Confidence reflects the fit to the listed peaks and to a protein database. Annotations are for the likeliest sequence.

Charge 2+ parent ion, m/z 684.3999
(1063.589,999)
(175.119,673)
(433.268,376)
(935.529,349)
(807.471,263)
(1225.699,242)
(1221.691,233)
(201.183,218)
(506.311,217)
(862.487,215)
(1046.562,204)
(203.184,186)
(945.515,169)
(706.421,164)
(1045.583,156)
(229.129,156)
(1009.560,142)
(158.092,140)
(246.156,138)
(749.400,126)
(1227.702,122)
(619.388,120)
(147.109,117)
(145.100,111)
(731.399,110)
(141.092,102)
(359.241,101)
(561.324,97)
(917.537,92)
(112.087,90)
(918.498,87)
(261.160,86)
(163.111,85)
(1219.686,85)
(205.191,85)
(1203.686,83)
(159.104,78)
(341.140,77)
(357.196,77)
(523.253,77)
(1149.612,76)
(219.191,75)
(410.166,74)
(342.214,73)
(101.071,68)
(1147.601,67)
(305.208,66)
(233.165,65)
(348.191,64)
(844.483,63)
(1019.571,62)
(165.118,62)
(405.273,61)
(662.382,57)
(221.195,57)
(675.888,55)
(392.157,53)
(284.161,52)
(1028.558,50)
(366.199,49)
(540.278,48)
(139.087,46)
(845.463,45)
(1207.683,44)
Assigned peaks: [(175.119, "y1 +R"), (246.156, "y2 +A"), (359.241, "y3 +I"), (506.311, "y4 +F"), (619.388, "y5 +L"), (706.421, "y6 +S"), (807.471, "y7 +T"), (935.529, "y8 +Q"), (433.268, "b1 +[+304.2054]-Q"), (561.324, "b2 +Q"), (662.382, "b3 +T"), (749.400, "b4 +S"), (862.487, "b5 +L"), (1009.560, "b6 +F"), (158.092, "y1-NH3"), (229.129, "y2-NH3"), (342.214, "y3-NH3"), (917.537, "y8-H2O"), (918.498, "y8-NH3"), (731.399, "b4-H2O"), (844.483, "b5-H2O"), (845.463, "b5-NH3"), (405.273, "a1"), (675.888, "precursor-NH3²⁺"), (233.165, "int. LF-CO"), (261.160, "int. LF"), (348.191, "int. SLF"), (101.071, "Imm-Q"), (112.087, "Imm-R-NH3")]
Peptide candidates: {"[+304.2054]-QQTSLFIAR": "secure, 99%"}
Mods: an iTRAQ 8-plex tag on the N-terminus; Error: -1.7 ppm; Cleavages seen: 8 of 8; Protein match: Cytoskeleton-associated protein 5 (CKAP5, A0A8C2S3Q1); Residues: 456-464; Taxon: Capra hircus

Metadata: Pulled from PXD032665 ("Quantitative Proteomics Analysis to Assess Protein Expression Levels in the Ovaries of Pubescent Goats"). The specimen is from Capra hircus. Sample conditions: strain: Anhui white goat; material: ovary; itraq mix: prepubertal and pubertal ovaries. Cleaved with trypsin. Spectra from Q Exactive HF.